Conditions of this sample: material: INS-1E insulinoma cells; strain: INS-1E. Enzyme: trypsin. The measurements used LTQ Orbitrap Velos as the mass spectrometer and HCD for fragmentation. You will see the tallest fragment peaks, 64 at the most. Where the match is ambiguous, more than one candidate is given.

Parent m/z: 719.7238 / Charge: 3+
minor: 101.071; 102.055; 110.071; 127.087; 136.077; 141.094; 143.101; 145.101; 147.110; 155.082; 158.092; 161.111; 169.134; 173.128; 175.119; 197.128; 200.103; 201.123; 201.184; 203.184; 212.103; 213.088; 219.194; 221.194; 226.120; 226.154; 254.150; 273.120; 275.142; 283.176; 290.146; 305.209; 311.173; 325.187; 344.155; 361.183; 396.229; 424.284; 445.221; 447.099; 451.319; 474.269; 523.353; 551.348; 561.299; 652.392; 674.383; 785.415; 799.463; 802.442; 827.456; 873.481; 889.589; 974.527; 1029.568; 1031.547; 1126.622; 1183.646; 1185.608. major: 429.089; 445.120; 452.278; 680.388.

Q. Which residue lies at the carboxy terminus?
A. Arginine [R].

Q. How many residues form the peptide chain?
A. Residues: 17.

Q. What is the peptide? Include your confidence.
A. [iTRAQ8plex]-FVEFFGPGVAQLSIADR 99%

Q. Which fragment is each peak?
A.
680.388	b3
452.278	b1
175.119	y1
551.348	b2
873.481	y8
827.456	b4
561.299	y5
674.383	y6
212.103	int. GPG
1031.547	b6
254.150	int. PGV
799.463	a4
424.284	a1
325.187	int. PGVA
802.442	y7
652.392	a3
361.183	y3
344.155	y3-NH3
974.527	b5
474.269	y4
158.092	y1-NH3
273.120	y2-NH3
523.353	a2
305.209	cleaved tag
1029.568	y10
785.415	y7-NH3
290.146	y2
311.173	int. GPGV
102.055	imm(E)
1183.646	y12
1126.622	y11
101.071	imm(Q)

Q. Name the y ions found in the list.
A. y1, y2, y3, y4, y5, y6, y7, y8, y10, y11 and y12.

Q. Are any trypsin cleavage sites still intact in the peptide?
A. There are none.